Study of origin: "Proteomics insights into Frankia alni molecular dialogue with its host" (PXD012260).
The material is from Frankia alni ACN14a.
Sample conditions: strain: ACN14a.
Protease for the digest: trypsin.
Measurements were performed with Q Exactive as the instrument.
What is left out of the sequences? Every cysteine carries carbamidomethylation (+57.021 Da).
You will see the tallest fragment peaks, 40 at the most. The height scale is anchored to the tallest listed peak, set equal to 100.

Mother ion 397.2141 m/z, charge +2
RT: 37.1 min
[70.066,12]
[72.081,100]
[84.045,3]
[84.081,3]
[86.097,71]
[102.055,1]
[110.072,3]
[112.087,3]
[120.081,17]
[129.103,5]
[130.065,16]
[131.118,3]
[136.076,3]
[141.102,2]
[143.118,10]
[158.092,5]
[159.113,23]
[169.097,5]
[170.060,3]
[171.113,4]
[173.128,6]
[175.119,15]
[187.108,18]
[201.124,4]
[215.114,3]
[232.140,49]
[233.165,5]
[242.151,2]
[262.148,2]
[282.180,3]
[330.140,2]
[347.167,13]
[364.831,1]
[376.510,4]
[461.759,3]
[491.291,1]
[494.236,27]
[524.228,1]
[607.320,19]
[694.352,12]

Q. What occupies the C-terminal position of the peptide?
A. Arginine, written R.

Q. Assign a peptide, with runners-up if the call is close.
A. VSLFDGR
ID confidence: 99%
Other candidates: none found

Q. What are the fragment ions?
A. 175.119 y1 +R | 232.140 y2 +G | 347.167 y3 +D | 494.236 y4 +F | 607.320 y5 +L | 694.352 y6 +S | 187.108 b2 +VS | 158.092 y1-NH3 | 215.114 y2-NH3 | 330.140 y3-NH3 | 169.097 b2-H2O | 282.180 b3-H2O | 159.113 a2 | 173.128 internal SL-CO | 201.124 internal SL | 72.081 immonium V | 86.097 immonium L/I | 112.087 immonium R-NH3 | 120.081 immonium F

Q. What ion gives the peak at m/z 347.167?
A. m/z 347.167 is y3: the last 3 residues (DGR), charge 1+.

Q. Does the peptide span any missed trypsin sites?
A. None present.

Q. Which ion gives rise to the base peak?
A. m/z 72.081 = immonium V; the immonium ion of valine.

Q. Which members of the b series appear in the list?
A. b2.